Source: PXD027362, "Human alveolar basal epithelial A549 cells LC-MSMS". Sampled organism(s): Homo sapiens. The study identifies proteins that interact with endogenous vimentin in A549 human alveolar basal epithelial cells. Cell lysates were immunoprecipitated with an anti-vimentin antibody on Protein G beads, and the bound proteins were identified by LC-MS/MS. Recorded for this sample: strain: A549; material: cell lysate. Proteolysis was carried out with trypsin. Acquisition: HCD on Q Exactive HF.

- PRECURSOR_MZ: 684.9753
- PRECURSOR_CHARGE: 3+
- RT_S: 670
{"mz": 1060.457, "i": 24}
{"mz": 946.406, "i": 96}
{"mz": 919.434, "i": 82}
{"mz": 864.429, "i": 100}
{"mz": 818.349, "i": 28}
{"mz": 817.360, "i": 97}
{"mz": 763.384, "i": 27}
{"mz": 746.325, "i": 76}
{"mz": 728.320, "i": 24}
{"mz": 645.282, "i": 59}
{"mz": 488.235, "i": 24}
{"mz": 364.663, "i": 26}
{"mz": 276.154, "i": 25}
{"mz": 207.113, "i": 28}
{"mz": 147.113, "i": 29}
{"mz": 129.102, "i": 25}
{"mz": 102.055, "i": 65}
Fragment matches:
147.11 y1 +K
276.15 y2 +E
763.38 y6
864.43 y7 +T
645.28 b5
746.33 b6 +T
817.36 b7 +A
946.41 b8 +E
1060.46 b9 +N
129.10 y1-H2O
488.24 y8-H2O++
728.32 b6-H2O
364.66 b6-H2O++
102.06 immonium E
Possible peptides:
  RMQNDTAENETTEKEEK, 99%
Modifications: none
Mass error: -1.2 ppm
Share of listed intensity explained: 84%
Cleavages seen: 9 of 16
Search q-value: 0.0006
Organism: Homo sapiens